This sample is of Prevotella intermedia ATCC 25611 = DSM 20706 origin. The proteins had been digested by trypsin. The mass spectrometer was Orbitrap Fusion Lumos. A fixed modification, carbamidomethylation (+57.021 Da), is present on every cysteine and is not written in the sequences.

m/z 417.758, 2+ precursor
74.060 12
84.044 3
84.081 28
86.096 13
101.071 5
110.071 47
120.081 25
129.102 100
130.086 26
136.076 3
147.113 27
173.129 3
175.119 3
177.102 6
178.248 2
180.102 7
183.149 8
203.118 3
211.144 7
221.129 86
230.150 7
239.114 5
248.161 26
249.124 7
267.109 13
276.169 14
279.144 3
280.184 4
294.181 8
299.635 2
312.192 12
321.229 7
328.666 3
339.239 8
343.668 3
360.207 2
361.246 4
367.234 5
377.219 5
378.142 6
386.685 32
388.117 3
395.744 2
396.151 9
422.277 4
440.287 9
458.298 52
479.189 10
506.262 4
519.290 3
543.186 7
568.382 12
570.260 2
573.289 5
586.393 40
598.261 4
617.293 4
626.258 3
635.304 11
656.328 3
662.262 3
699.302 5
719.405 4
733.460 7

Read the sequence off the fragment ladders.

The 2+ precursor ion, m/z 417.758, has neutral mass 833.501 Da.

From a start of water plus a proton (19.018), the y ions read from the C-terminal end:
y1 147.113: +128.095 = K
y2 248.161: +101.048 = T
y3 361.246: +113.085 = L/I
y4 458.298: +97.052 = P
y5 586.393: +128.095 = K
y6 733.460: +147.067 = F
Taking the last y ion from MH+ leaves 101.05 = T

Start at 1.007 (a proton) and follow the b series from the N-terminus:
b2 249.124: +248.117 = perhaps F + T (order unknown)
b3 377.219: +128.095 = K

TFKPITK matches; calculated mass 833.501 Da. The masses do not tell L from I, so that choice is not read from the ladders.

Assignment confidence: high
Fragment assignments: {"y1-H2O": 129.102, "a2": 221.129, "y4": 458.298, "y5": 586.393, "Imm-K-NH3": 84.081, "y1": 147.113, "y1-NH3": 130.086, "y2": 248.161, "Imm-F": 120.081, "int FK": 276.169, "Imm-L/I": 86.096, "a1": 74.060, "y5-H2O": 568.382, "int PIT": 312.192, "y4-H2O": 440.287, "int KPI": 339.239, "b5²⁺": 294.181, "int PI-CO": 183.149, "int PI": 211.144, "b2": 249.124, "y6": 733.460, "y2-H2O": 230.150, "b3": 377.219, "y6²⁺": 367.234, "y3": 361.246}